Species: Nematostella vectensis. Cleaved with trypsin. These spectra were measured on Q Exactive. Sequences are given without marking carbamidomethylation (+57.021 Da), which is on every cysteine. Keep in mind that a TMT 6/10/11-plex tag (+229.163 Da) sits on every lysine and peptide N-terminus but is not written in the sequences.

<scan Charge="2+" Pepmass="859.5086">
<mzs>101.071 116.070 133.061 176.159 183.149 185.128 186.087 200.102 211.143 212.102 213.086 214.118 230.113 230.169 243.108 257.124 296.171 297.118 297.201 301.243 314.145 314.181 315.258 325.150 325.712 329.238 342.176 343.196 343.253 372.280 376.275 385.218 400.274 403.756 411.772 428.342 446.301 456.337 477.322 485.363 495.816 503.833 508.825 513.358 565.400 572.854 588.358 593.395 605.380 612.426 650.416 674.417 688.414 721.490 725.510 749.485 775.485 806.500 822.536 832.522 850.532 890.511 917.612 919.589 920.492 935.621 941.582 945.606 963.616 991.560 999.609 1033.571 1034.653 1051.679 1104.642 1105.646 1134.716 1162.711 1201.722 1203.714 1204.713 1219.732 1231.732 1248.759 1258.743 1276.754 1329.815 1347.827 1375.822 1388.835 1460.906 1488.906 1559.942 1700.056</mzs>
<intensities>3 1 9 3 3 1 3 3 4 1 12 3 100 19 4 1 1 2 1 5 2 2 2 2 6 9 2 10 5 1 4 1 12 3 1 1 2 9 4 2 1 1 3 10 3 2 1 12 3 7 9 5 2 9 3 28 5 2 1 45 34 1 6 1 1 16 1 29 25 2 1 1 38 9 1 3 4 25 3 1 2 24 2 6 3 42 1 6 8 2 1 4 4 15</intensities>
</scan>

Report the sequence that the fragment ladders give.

With m/z 859.5086 and charge 2+, the precursor has a neutral mass of 1717.003 Da.

The y-ion series, read from the C-terminus, with a start of 19.018 (water plus a proton):
y1 133.061: +114.043 = N
y2 230.113: +97.052 = P
y3 343.196: +113.083 = L/I
From: last y ion; to: whole peptide (MH+); difference: 1374.81 = an unresolved gap

Take a proton (1.007) as the start and read the b series from the N-terminus:
b1 343.253: +342.246 = L/I with the terminal +229.16
b2 456.337: +113.084 = L/I
b3 593.395: +137.058 = H
b4 650.416: +57.021 = G
b5 749.485: +99.069 = V
b6 850.532: +101.047 = T
b7 963.616: +113.084 = L/I
b8 1034.653: +71.037 = A
b9 1162.711: +128.058 = Q
b10 1219.732: +57.021 = G
b11 1276.754: +57.022 = G
b12 1375.822: +99.068 = V
b13 1488.906: +113.084 = L/I
(MH+ - H2O) less the final b ion: 211.09 = perhaps N + P (order unknown)

Match = LLHGVTIAQGGVLPN, mass (calc.) = 1717.009 Da. The steps do not tell L from I, so the letters chosen there are not shown by the ladders.

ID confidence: very strong
Fragment assignments: 133.06 (y1), 230.11 (y2), 343.20 (y3), 343.25 (b1), 456.34 (b2), 593.40 (b3), 650.42 (b4), 749.49 (b5), 850.53 (b6), 963.62 (b7), 1034.65 (b8), 1162.71 (b9), 1219.73 (b10), 1276.75 (b11), 1375.82 (b12), 688.41 (b12^2), 1488.91 (b13), 212.10 (y2-H2O), 213.09 (y2-NH3), 832.52 (b6-H2O), 945.61 (b7-H2O), 508.83 (b8-H2O^2), 572.85 (b9-H2O^2), 1201.72 (b10-H2O), 1258.74 (b11-H2O), 315.26 (a1), 428.34 (a2), 565.40 (a3), 721.49 (a5), 822.54 (a6), 935.62 (a7), 1134.72 (a9), 1248.76 (a11), 1347.83 (a12), 1460.91 (a13), 183.15 (int LP-CO), 185.13 (int IA), 186.09 (int QG), 200.10 (int AQ), 211.14 (int LP), 214.12 (int GGV), 243.11 (int QGG), 257.12 (int AQG), 314.15 (int AQGG), 342.18 (int QGGV), 101.07 (Q immonium), 230.17 (tag ion)